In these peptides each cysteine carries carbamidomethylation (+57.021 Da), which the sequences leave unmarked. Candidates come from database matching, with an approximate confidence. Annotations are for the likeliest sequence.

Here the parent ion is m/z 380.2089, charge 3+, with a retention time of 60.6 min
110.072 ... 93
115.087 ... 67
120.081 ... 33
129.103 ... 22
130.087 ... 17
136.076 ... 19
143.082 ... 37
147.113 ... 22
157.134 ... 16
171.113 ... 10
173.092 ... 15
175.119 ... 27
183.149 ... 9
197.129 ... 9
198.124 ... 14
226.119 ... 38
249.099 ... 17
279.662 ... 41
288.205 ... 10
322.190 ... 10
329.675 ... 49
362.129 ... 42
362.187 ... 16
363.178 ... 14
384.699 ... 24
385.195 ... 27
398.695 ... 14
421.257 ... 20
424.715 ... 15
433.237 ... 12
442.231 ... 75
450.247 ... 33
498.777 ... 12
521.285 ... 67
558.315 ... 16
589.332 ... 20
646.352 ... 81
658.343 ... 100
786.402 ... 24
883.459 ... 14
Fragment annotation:
ion	m/z
y6	658.343
imm(H)	110.072
y8++	442.231
y5	521.285
a2	115.087
y6++	329.675
int PQ	226.119
b2	143.082
imm(F)	120.081
y4	450.247
y7-NH3++	385.195
y1	175.119
y7	786.402
y3-NH3	362.187
int PQH	363.178
int PQ-CO	198.124
y8	883.459
y9++	498.777
Match: AALPQHAAFGR
Assignment confidence: firm
Close rivals: n/a
PTMs: none
Chemical formula: C51H79N17O13
Protein's organism: Gallus gallus
Precursor neutral mass: 1137.605 Da
Order not shown by the fragments: A8-G10

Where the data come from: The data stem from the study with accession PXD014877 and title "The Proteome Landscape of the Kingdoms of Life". Sample conditions: organism: Gallus gallus; fraction: high-pH fraction 7. Digestion: trypsin. Spectra were acquired by HCD fragmentation; the instrument was Q Exactive.